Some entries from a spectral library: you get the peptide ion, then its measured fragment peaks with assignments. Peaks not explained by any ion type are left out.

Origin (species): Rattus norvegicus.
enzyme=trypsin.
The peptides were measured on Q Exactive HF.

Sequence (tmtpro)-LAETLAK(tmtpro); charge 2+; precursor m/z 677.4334
305.21|0.20 "cleaved tag"
390.30|0.08 "a1"
418.30|0.20 "b1"
451.32|0.36 "y1"
489.34|0.09 "b2"
522.36|0.15 "y2"
618.38|0.13 "b3"
635.44|0.08 "y3"
719.43|0.15 "b4"
736.49|0.10 "y4"
832.51|0.14 "b5"
865.53|0.07 "y5"
903.55|0.13 "b6"
936.57|0.14 "y6"
1353.86|1.00 "precursor"
Posterior probability: 99%

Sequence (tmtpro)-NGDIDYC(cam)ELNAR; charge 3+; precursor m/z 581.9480
136.08|0.74 "imm Y"
158.09|0.04 "y1-NH3"
175.12|0.13 "y1"
229.12|0.05 "int. DI"
246.16|0.06 "y2"
290.08|0.07 "int. C(cam)E"
305.21|0.08 "cleaved tag"
343.17|0.05 "y3-NH3"
419.26|0.09 "b1"
473.28|0.29 "y4"
476.28|0.11 "b2"
574.28|0.05 "b3-NH3"
584.32|0.05 "y5-H2O"
591.31|1.00 "b3"
602.33|0.41 "y5"
704.39|0.13 "b4"
745.33|0.04 "y6-NH3"
762.36|0.65 "y6"
819.42|0.67 "b5"
925.42|0.29 "y7"
982.48|0.06 "b6"
1040.45|0.19 "y8"
Posterior probability: 99%